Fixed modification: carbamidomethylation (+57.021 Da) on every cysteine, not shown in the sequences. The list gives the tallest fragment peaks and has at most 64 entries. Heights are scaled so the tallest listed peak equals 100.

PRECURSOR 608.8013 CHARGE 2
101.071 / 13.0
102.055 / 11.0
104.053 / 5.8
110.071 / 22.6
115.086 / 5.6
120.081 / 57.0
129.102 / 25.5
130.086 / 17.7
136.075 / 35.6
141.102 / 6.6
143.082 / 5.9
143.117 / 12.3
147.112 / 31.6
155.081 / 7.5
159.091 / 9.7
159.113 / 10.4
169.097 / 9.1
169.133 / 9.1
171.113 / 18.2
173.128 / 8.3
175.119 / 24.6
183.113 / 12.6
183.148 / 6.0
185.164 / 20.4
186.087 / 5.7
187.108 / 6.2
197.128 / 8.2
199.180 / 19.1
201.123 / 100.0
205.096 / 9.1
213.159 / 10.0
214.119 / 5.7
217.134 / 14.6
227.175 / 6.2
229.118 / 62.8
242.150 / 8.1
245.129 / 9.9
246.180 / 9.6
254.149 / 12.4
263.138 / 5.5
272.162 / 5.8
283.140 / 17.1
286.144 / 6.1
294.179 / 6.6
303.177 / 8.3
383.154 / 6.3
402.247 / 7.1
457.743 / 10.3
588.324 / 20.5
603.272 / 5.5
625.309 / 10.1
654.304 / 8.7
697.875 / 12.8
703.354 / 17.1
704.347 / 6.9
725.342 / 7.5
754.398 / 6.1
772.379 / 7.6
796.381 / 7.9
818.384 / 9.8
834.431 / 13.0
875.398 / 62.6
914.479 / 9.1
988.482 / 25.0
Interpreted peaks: 201.12 [a2], 229.12 [b2], 875.40 [y7], 988.48 [y8], 175.12 [y1], 588.32 [y4], 703.35 [y5], 101.07 [imm. Q], 818.38 [y6], 159.09 [imm. W], 303.18 [y2], 402.25 [y3]
Ranking:
- DLLGDDWVQR (0.99)
Mods: none; Precursor error: -0.3 ppm; Explained intensity: 37%

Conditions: This sample is of Arabidopsis thaliana origin. Sample details: material: anthers; time: flower stage 12-15; genotype: QQS overexpression (35S:QQS-Flag); extract: anti-FLAG immunoprecipitation. The proteins underwent trypsin digestion. Fragment spectra were generated by HCD and measured on LTQ.